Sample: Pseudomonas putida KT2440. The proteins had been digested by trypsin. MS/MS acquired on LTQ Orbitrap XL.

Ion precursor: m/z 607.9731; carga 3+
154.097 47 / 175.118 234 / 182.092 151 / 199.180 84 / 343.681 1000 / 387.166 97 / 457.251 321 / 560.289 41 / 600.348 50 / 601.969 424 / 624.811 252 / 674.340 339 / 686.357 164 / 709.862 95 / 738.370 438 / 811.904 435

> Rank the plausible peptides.
QAFGAVEMFRLDAPGGR
How sure: near certain
Other candidates: none

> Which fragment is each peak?
y1 +R = 175.118; y5 = 457.251; y10^2 = 560.289; y11^2 +E = 624.811; y12^2 +V = 674.340; y13^2 +A = 709.862; y14^2 +G = 738.370; y15^2 +F = 811.904; b2-18 = 182.092; b4-17 = 387.166; precursor-18^3 = 601.969